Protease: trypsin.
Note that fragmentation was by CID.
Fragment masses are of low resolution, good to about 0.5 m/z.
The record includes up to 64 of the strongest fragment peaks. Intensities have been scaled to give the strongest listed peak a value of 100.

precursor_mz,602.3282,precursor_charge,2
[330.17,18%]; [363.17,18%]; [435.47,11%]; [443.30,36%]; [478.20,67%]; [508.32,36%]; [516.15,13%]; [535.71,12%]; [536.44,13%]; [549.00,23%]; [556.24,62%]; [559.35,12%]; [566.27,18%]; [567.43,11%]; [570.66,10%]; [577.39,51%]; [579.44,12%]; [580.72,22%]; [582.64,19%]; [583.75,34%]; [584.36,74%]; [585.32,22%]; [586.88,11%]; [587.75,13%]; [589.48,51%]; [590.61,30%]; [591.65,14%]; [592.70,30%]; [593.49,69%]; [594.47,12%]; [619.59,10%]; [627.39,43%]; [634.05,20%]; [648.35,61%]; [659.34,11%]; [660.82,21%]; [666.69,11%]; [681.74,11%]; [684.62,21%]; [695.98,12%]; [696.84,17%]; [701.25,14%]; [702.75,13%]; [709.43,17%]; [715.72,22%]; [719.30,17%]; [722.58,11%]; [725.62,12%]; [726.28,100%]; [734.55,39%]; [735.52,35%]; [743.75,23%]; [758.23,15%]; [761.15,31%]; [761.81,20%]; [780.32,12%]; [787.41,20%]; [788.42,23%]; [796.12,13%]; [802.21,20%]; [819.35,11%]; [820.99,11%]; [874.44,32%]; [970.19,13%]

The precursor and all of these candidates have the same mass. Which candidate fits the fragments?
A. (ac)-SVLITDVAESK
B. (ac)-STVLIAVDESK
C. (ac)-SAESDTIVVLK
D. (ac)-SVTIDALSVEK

B
Per candidate, the matched b and y ions number 4 for A, 12 for B, 3 for C and 4 for D.

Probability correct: 0.99
Fragment assignments: b7 = 726.28; p-H2O²⁺ = 593.49; y4 = 478.20; b5 = 556.24; y6 = 648.35; y5 = 577.39; b6 = 627.39; b4 = 443.30; y8 = 874.44; y7 = 761.15; y3 = 363.17; b3 = 330.17